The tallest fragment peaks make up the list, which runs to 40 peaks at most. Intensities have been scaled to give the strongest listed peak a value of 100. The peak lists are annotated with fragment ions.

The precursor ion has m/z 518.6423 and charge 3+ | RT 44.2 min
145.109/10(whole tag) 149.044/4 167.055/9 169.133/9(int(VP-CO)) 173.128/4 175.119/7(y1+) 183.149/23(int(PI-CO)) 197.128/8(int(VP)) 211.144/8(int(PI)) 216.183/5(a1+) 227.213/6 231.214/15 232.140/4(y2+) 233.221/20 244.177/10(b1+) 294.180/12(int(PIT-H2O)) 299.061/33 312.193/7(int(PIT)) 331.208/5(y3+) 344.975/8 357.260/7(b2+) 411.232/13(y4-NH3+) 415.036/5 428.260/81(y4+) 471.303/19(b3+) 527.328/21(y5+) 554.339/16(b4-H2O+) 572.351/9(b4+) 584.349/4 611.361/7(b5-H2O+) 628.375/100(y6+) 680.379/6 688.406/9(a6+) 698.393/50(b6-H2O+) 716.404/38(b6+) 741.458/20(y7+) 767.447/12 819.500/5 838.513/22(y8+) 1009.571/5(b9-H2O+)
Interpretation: [iTRAQ4plex]-VLNTGSPITVPVGR [0.99]
Mods: an iTRAQ 4-plex tag on the N-terminus; Calculated monoisotopic mass: 1552.9059 Da; Error: -0.5 ppm; Matched intensity: 80%; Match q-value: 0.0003; Precursor neutral mass: 1552.905 Da; Order not shown by the fragments: G5-S6

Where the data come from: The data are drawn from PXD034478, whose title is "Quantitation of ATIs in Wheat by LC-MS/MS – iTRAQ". Species listed for the study: Triticum aestivum and Triticum turgidum subsp. durum. Amylase/trypsin inhibitors (ATIs) were silenced in common wheat (Bobwhite, by RNAi) and durum wheat (Svevo, by CRISPR-Cas9 editing), and controls and silenced lines were compared by several LC-MS/MS quantitation approaches. In this iTRAQ dataset each durum or common wheat repetition combined the control cultivar (two channels) and one silenced line (two channels) in a 4-plex, fractionated into 12 high-pH fractions. Conditions of this sample: material: wholemeal flour (grain); extract: total extractable protein (50% 1-propanol, Tris-HCl, DTT), tryptic peptides; itraq mix: control cultivar (114, 116) and ATI-silenced line (115, 117). The enzyme used for digestion was trypsin. Recorded on Q Exactive HF.